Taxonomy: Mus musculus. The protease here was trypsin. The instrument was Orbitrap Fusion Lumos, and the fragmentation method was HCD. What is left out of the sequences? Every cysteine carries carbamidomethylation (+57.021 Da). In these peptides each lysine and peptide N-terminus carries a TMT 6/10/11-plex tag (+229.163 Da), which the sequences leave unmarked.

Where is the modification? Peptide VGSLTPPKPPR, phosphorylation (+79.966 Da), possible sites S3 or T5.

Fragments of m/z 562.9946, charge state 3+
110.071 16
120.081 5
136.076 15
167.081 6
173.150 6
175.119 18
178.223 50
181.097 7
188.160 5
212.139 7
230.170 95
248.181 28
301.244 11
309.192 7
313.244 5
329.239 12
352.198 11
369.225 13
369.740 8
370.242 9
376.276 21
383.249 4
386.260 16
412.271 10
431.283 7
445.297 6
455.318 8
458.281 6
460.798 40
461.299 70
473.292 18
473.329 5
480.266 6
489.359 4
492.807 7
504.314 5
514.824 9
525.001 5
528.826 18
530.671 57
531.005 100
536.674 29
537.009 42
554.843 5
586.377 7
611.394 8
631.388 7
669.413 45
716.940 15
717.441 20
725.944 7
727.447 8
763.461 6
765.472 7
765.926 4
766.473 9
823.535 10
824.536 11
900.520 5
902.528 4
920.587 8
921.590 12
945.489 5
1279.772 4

Evidence: b_3 at 473.292 and b_4 at 586.377. Fits T5. Does not fit S3. Site = T5; peptide = VGSLT(ph)PPKPPR.

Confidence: almost certain, 99%
Ion assignments: 175.12 (y_1), 230.17 (cleaved tag), 301.24 (a_1), 329.24 (b_1), 352.20 (y_3-NH3), 369.23 (y_3), 386.26 (b_2), 412.27 (y_5++), 445.30 (a_3), 460.80 (y_6++), 473.29 (b_3), 586.38 (b_4), 669.41 (b_5-H3PO4), 766.47 (b_6-H3PO4), 823.54 (y_5), 824.54 (y_5 isotope), 920.59 (y_6)